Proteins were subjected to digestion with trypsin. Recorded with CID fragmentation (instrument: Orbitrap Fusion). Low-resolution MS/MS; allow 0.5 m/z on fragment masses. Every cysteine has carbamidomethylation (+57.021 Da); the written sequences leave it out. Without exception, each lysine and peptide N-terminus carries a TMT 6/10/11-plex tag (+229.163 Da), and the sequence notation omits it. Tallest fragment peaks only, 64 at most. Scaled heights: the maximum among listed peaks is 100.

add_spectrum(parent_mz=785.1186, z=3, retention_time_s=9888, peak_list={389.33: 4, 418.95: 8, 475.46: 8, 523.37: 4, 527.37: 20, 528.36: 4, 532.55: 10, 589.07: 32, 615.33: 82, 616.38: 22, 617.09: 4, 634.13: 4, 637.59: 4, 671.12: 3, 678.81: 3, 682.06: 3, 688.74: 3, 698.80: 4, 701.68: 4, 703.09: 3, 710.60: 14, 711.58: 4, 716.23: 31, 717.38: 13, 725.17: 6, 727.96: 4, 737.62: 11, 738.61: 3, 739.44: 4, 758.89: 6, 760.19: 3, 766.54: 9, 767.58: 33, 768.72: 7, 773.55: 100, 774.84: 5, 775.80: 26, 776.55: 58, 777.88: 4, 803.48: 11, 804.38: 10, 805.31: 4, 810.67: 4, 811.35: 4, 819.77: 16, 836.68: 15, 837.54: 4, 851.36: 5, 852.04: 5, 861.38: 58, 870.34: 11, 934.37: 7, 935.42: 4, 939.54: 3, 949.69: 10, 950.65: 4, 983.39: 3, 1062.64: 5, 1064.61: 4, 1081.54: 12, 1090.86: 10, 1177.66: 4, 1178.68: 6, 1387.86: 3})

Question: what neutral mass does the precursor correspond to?
M = (m/z − 1.00728) × 3 = 2352.334 Da.

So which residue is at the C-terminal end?
Arginine, symbol R.

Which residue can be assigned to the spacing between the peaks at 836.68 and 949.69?
The observed gap, 113.01, agrees with the residue mass of leucine or isoleucine (L/I), 113.08.

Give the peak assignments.
389.33 -> y3 +TLR; 615.33 -> y5 +PE; 716.23 -> y6 +T; 803.48 -> y7 +S; 1062.64 -> y9 +QM; 1177.66 -> y10 +D; 703.09 -> y12²⁺ +NL; 527.37 -> b3 +LAI; 737.62 -> b5 +PI; 836.68 -> b6 +V; 949.69 -> b7 +I; 475.46 -> b7²⁺; 532.55 -> b8²⁺ +N; 589.07 -> b9²⁺ +L; 710.60 -> b11²⁺ +DQ; 775.80 -> b12²⁺ +M; 819.77 -> b13²⁺ +S; 870.34 -> b14²⁺ +T; 528.36 -> b3 13C; 616.38 -> y5 13C; 717.38 -> y6 13C; 738.61 -> b5 13C; 837.54 -> b6 13C; 950.65 -> b7 13C

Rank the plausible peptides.
LAIPIVINLDQMSTPETLR - high, 99%

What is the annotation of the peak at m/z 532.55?
m/z 532.55 is assigned as b8²⁺, that is, the first 8 residues (LAIPIVIN), charge 2+.